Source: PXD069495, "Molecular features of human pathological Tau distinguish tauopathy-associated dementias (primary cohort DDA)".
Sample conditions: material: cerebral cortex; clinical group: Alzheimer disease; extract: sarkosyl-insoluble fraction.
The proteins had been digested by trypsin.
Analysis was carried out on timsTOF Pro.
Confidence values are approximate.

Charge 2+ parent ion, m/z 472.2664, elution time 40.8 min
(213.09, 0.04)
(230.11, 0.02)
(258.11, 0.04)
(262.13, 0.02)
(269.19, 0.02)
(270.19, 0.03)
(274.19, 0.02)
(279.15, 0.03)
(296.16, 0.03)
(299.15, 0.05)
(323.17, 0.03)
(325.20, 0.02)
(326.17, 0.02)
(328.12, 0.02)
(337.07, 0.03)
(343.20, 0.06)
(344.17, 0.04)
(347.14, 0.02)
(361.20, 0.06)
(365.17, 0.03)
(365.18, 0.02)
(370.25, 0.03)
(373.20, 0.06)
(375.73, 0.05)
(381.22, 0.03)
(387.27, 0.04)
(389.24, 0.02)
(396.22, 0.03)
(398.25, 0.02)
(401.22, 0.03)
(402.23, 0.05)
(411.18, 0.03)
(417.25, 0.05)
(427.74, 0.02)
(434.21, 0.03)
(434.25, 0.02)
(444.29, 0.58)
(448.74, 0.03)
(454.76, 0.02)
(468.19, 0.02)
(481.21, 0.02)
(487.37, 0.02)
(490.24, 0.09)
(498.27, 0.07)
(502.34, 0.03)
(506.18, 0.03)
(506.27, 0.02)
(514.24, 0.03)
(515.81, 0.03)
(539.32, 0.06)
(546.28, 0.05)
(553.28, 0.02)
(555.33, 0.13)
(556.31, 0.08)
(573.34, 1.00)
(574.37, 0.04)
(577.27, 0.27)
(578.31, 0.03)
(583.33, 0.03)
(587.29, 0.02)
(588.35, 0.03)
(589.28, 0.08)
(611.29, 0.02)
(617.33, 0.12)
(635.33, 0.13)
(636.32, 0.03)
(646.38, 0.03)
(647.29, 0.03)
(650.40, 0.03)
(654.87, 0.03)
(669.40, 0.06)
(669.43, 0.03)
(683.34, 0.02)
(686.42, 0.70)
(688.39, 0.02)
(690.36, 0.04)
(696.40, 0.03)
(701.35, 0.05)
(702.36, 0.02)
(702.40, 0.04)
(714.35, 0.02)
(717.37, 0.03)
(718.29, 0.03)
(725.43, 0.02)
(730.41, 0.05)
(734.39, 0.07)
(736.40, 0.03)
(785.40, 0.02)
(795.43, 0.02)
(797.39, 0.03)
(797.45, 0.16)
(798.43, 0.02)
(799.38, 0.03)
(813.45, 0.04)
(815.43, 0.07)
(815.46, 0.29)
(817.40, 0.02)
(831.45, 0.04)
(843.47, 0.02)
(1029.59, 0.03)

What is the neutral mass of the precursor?
Evaluating 2 × (m/z − 1.00728) gives 942.518 Da.

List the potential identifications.
#1 GAELEGLVR [0.99]

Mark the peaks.
573.34	y5
686.42	y6
444.29	y4
815.46	y7
797.45	y7-18
555.33	y5-18
556.31	y5-17
669.40	y6-17
387.27	y3
258.11	b3
370.25	y3-17
230.11	a3
274.19	y2

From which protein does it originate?
Vesicle-fusing ATPase (NSF, P46459), residues 438 to 446.

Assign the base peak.
Peak at m/z 573.34, assigned y5: the last 5 residues (EGLVR), charge 1+.

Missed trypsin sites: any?
There are none.

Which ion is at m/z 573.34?
The identity of the m/z 573.34 peak is y5: the last 5 residues (EGLVR), charge 1+.